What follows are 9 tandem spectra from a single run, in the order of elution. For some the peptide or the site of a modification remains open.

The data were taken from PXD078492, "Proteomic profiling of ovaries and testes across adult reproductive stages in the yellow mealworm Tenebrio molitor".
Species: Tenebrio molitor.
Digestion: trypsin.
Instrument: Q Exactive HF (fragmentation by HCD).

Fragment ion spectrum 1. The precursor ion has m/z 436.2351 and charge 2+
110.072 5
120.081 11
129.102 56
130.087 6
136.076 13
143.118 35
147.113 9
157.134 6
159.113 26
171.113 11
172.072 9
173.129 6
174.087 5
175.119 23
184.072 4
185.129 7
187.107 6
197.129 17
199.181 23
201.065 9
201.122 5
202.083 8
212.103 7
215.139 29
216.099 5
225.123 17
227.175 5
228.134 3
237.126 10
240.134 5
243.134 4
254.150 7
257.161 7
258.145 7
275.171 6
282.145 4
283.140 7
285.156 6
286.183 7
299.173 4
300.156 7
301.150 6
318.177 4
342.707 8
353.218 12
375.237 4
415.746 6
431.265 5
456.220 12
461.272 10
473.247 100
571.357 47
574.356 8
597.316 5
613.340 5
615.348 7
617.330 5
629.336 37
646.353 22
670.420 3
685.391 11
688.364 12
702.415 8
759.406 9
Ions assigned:
175.119	y1+
473.247	y4+
237.126	y4++
629.336	y6+
243.134	b2+
300.156	b3+
456.220	y4-NH3+
225.123	b2-H2O+
282.145	b3-H2O+
215.139	a2+
254.150	int GVP
What it could be: {"ELGVPNSR": "45%"}

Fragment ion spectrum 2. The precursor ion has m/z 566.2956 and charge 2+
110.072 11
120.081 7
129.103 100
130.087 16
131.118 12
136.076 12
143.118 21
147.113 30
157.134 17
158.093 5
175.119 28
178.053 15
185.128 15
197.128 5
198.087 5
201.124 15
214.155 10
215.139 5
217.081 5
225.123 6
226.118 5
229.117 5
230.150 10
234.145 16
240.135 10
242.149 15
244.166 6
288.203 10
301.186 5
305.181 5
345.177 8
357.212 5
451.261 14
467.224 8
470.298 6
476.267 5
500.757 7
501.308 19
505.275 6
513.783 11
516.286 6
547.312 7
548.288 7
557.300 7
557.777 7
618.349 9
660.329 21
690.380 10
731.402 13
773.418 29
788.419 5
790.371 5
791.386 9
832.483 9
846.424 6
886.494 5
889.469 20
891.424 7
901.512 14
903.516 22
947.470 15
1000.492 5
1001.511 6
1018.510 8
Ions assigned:
147.113	y1+
305.181	y3+
501.308	y5+
731.402	y7+
846.424	y8+
947.470	y9+
1018.510	y10+
185.128	b2+
129.103	y1-H2O+
130.087	y1-NH3+
201.124	y2-NH3+
242.149	y5-H2O++
1000.492	y10-H2O+
500.757	y10-H2O++
157.134	a2+
557.300	prec-H2O++
557.777	prec-NH3++
What it could be: {"IATDTEPVSAK": "90%"}
Matched intensity: 39%
Likely co-fragmented peptide: TKATIAALESK, 2+, precursor 566.83. Ions: b2+ 230.150, y2+ 234.145, b3+ 301.186, y5+ 547.312, y6+ 618.349, y8+ 832.483, y9+ 903.516

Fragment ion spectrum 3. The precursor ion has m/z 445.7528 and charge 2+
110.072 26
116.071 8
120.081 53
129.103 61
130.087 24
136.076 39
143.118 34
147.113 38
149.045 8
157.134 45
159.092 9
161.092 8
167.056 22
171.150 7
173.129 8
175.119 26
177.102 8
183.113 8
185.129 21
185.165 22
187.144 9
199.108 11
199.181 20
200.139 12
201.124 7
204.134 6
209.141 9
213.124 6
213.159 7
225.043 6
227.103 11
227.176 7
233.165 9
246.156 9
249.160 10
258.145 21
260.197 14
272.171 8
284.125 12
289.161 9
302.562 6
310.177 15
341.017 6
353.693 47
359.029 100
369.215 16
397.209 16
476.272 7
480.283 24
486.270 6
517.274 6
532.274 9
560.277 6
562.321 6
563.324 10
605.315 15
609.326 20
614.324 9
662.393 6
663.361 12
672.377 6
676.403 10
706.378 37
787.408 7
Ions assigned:
147.113	y1+
310.177	y2+
480.283	y4+
609.326	y5+
706.378	y6+
353.693	y6++
185.129	b2+
129.103	y1-H2O+
130.087	y1-NH3+
563.324	b6-H2O+
157.134	a2+
284.125	int PEG
397.209	int PEGL
560.277	int PEGLY
136.076	Imm-Y
What it could be: {"LAPEGLYK": "85%"}
Matched intensity: 38%

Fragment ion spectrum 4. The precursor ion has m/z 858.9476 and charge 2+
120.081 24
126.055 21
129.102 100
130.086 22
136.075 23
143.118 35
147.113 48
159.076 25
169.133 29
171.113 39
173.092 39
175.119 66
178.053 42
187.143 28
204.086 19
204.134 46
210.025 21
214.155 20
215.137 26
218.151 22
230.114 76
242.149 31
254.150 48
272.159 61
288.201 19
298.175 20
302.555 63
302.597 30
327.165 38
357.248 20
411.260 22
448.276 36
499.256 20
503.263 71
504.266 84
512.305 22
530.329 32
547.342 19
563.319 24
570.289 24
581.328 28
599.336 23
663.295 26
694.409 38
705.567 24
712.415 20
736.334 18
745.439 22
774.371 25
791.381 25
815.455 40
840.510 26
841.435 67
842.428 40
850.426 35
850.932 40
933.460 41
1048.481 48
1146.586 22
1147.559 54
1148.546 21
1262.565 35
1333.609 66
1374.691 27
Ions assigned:
147.113	y1+
204.134	y2+
1146.586	y11+
1374.691	y13+
159.076	b2+
230.114	b3+
129.102	y1-H2O+
130.086	y1-NH3+
850.426	prec-NH3++
850.932	prec-NH3++ isotope
What it could be: {"TGAIDLANGRVETTNGK": "80%"}

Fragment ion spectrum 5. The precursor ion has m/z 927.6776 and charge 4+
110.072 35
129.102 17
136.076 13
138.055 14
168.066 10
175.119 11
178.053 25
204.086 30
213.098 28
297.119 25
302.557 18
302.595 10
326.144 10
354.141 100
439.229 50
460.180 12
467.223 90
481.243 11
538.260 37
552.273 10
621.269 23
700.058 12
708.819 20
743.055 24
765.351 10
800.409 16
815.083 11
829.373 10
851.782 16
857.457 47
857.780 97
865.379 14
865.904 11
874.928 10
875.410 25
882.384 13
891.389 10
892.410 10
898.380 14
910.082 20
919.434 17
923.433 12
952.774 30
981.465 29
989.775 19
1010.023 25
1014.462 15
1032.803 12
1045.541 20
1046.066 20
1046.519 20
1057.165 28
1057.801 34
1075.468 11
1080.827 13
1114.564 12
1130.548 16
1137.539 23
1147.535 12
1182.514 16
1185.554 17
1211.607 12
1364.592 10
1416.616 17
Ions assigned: no assignments
What it could be: no confident match

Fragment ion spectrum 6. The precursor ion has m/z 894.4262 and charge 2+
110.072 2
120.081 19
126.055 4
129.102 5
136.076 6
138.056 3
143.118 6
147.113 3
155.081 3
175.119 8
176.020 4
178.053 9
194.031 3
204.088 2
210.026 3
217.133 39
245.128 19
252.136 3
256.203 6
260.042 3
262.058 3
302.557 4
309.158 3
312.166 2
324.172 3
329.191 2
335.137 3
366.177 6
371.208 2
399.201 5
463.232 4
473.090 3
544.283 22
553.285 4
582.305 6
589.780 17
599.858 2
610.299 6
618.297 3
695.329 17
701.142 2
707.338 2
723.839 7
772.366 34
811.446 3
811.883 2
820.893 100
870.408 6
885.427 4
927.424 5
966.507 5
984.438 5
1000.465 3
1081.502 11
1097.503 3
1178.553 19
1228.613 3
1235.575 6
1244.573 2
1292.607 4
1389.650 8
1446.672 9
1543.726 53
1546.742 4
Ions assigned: no assignments
What it could be: no confident match

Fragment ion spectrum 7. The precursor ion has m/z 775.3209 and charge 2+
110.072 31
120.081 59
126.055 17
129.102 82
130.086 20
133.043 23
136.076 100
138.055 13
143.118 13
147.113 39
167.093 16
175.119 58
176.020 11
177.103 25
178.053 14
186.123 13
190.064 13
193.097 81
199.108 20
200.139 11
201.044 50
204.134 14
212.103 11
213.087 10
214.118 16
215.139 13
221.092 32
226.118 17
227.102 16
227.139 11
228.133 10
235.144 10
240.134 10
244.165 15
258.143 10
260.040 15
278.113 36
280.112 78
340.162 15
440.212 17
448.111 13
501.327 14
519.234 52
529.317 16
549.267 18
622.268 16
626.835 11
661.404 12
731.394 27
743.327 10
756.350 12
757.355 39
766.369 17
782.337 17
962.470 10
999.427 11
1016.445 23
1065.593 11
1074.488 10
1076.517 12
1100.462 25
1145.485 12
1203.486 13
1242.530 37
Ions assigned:
147.113	y1+
782.337	y7+
1016.445	y9+
1145.485	y10+
1242.530	y11+
129.102	y1-H2O+
130.086	y1-NH3+
200.139	y2-H2O+
999.427	y9-NH3+
133.043	a1+
280.112	a2+
120.081	Imm-F
What it could be: {"C[Carbamidomethyl]FPESFSC[Carbamidomethyl]ETSAK": "80%"}

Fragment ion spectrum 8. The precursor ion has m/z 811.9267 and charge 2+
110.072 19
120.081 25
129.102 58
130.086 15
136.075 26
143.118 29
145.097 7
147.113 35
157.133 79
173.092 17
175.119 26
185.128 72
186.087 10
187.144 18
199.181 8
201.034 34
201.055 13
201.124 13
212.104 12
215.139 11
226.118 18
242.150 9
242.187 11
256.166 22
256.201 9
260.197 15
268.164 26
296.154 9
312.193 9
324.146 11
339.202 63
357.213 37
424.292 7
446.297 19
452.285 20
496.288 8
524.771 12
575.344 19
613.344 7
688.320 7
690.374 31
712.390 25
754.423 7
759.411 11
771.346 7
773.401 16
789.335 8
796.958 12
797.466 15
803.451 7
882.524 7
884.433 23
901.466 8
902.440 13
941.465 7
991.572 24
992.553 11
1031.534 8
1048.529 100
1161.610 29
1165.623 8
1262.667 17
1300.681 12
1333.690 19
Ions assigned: no assignments
What it could be: unidentified

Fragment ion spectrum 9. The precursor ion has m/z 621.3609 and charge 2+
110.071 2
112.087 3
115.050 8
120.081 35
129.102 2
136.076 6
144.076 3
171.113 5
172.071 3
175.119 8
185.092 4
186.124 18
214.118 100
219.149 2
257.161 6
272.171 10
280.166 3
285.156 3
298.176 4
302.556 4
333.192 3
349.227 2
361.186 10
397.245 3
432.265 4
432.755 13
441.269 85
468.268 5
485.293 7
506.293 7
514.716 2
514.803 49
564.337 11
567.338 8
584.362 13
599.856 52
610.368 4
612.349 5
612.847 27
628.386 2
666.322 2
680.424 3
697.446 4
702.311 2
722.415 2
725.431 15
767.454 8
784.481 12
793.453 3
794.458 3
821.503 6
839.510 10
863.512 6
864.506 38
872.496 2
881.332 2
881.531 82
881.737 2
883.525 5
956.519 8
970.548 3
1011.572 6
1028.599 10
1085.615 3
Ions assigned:
175.119	y1+
272.171	y2+
628.386	y5+
784.481	y6+
257.161	b2+
970.548	b9+
610.368	y5-H2O+
767.454	y6-NH3+
612.349	prec-H2O++
612.847	prec-NH3++
112.087	Imm-R-NH3
What it could be: {"KQSGGRSIRPR": "30%"}